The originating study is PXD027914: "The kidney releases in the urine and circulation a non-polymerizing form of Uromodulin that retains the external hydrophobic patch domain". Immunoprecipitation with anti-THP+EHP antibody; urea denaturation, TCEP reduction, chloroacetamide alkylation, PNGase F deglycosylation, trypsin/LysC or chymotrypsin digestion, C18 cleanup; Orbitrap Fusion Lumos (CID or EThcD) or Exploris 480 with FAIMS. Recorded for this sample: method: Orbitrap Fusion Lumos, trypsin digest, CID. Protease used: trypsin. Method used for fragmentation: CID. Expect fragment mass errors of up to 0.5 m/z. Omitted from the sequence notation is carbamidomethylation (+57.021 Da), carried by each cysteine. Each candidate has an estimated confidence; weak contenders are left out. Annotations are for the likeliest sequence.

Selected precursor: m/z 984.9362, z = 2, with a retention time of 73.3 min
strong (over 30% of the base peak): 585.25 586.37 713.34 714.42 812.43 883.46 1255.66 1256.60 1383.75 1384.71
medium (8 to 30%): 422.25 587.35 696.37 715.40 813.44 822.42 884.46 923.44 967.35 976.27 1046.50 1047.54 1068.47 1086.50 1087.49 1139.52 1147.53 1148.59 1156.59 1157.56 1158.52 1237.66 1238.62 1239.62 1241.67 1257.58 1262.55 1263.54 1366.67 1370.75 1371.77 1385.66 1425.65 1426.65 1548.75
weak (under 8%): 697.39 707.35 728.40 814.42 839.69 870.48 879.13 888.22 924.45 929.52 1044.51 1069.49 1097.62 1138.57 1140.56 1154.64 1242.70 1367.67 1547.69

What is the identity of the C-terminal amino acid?
R (arginine).

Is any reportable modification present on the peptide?
None to report.

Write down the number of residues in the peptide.
The peptide is 16 residues long.

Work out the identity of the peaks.
y3 422.25; y4 585.25; y5-NH3 696.37; b6 707.35; y5 713.34; y6 812.43; b7 822.42; y14++ 879.13; y7 883.46; y7 13C 884.46; b8 923.44; b8 13C 924.45; prec-H2O++ 976.27; y8 1046.50; y8 13C 1047.54; b9-H2O 1068.47; b9 1086.50; b9 13C 1087.49; b10-H2O 1139.52; y9 1147.53; y9 13C 1148.59; b10 1157.56; b10 13C 1158.52; b11-H2O 1238.62; b11-H2O 13C 1239.62; b11 1256.60; b11 13C 1257.58; y10 1262.55; y10 13C 1263.54; b12-H2O 1366.67; y11 1425.65; y11 13C 1426.65; b13 1547.69

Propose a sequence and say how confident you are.
IVDTDYDTYAVQYSCR 99%

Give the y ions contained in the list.
y3, y4, y5, y6, y7, y8, y9, y10, y11 and y14.

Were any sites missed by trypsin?
None were missed.

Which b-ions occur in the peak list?
b6, b7, b8, b9, b10, b11 and b13.